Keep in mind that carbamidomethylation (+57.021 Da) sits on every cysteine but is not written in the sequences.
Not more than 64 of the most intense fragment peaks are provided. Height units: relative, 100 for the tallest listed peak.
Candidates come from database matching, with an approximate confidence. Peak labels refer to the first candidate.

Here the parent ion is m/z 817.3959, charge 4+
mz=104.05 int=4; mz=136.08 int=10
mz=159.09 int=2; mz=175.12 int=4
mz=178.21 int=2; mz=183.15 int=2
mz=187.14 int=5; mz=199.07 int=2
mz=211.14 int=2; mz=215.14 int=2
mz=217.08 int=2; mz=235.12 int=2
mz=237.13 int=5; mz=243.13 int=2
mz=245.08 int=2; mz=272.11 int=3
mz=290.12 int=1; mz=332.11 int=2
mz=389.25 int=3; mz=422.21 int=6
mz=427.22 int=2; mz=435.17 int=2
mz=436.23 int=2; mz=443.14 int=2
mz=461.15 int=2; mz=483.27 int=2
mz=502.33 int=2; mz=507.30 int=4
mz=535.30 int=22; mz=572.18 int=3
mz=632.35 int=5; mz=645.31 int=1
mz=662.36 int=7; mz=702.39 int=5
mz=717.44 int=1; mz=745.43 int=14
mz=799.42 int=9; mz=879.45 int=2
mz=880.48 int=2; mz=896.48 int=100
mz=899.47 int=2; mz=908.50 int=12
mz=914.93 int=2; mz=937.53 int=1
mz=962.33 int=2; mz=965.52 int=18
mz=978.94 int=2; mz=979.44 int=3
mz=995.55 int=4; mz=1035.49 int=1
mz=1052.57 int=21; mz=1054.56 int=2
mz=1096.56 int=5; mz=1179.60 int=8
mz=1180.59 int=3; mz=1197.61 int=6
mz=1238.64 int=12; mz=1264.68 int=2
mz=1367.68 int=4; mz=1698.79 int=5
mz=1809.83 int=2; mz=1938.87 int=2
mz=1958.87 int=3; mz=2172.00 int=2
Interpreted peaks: y1 = 175.12, y3 = 389.25, y4 = 502.33, y5 = 662.36, y6 = 799.42, y7 = 896.48, y8 = 995.55, y9 = 1052.57, y10 = 1238.64, y11 = 1367.68, y14 = 1698.79, y16^2+ = 978.94, b2 = 237.13, b4 = 422.21, b5 = 535.30, b6 = 632.35, b7 = 745.43, b8 = 908.50, b9 = 965.52, b9^2+ = 483.27, b10 = 1096.56, b11 = 1197.61, y7-NH3 = 879.45, y15-H2O = 1809.83, y16-H2O = 1938.87, b11-H2O = 1179.60, b11-NH3 = 1180.59, a5 = 507.30, a7 = 717.44, a9 = 937.53, internal LP-CO = 183.15, internal TI-CO = 187.14, internal ES-H2O = 199.07, internal LP = 211.14, internal TI = 215.14, internal ES = 217.08, internal PH = 235.12, internal IE = 243.13, internal ED = 245.08, internal GMT-H2O = 272.11, internal GMT = 290.12, internal SED = 332.11, internal HGQL = 436.23, internal ESED = 461.15, imm M = 104.05, imm Y = 136.08, imm W = 159.09, y16^2+ isotope = 979.44
Possible peptides:
- VHGQLPLYGMTIEESEDEWGVPHCLTLR [0.99]
Modifications: only the fixed ones; Molecular formula: C144H220N38O45S2; Calculated mass: 3265.5536 Da; Mass error: +0.3 ppm; Backbone bonds with an ion: 21 of 27

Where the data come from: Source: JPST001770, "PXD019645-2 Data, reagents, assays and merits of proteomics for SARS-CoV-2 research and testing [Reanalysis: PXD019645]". Proteolysis: trypsin. Instrument = Orbitrap Fusion Lumos.